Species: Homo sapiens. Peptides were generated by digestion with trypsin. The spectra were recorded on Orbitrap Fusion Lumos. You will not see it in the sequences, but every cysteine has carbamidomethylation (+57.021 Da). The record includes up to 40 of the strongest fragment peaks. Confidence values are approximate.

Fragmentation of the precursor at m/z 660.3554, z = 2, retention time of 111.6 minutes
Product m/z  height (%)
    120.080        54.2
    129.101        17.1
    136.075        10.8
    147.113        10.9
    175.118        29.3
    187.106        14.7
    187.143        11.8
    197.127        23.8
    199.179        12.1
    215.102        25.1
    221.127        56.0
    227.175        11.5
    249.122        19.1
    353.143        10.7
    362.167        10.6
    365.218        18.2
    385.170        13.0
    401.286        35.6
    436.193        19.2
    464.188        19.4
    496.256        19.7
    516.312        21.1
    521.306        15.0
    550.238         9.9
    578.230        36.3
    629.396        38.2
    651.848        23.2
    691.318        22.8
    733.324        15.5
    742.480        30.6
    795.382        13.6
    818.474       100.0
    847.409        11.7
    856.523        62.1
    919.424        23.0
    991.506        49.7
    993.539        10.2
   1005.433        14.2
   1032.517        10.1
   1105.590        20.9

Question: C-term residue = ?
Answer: R = arginine.

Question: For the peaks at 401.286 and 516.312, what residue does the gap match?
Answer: The interval measures 115.026 and matches aspartate (D), residue mass 115.027.

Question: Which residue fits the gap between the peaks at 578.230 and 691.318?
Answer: With a residue mass of 113.084, leucine or isoleucine (L/I) matches the gap of 113.088.

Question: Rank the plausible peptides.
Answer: [-17.0265]-QQSHNILDLLR - secure, 99%

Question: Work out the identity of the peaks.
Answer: y1 at 175.12, y3 at 401.29, y4 at 516.31, y5 at 629.40, y6 at 742.48, y7 at 856.52, b4 at 464.19, b5 at 578.23, b6 at 691.32, b8 at 919.42, b9 at 1032.52, a4 at 436.19, a5 at 550.24, parent-NH3^2 at 651.85

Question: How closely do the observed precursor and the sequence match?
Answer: By calculation the m/z is 660.3570, which means an error of -2.3 ppm.